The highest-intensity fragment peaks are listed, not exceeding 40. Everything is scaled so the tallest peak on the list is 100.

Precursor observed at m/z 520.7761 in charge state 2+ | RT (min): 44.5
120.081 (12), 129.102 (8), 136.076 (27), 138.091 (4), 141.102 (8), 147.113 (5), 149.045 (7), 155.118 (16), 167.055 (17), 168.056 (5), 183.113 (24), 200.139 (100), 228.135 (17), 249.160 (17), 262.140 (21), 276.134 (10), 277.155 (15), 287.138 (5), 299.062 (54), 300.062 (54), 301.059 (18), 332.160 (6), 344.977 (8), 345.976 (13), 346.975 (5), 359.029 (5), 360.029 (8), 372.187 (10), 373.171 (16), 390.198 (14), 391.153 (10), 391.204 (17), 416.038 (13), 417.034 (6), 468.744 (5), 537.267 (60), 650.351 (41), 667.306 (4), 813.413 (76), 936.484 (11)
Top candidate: NLYIFQDK (prob. 0.99)
Modified residues: none
Theoretical neutral mass: 1039.5338 Da
Error: +3.6 ppm
Intensity explained: 58%
Precursor neutral mass: 1039.538 Da
Order not fixed by the main ion series: N1-L2
What each peak is:
120.081 12 immonium F
129.102 8 y1-H2O
136.076 27 immonium Y
138.091 4 n/a
141.102 8 n/a
147.113 5 y1
149.045 7 n/a
155.118 16 n/a
167.055 17 n/a
168.056 5 n/a
183.113 24 n/a
200.139 100 a2
228.135 17 b2
249.160 17 LY-CO internal
262.140 21 y2
276.134 10 FQ internal
277.155 15 LY internal
287.138 5 n/a
299.062 54 n/a
300.062 54 n/a
301.059 18 n/a
332.160 6 n/a
344.977 8 n/a
345.976 13 n/a
346.975 5 n/a
359.029 5 n/a
360.029 8 n/a
372.187 10 y3-H2O
373.171 16 y3-NH3
390.198 14 y3
391.153 10 n/a
391.204 17 n/a
416.038 13 n/a
417.034 6 n/a
468.744 5 n/a
537.267 60 y4
650.351 41 y5
667.306 4 n/a
813.413 76 y6
936.484 11 n/a

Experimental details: This one is from Homo sapiens. Fragmentation type: HCD.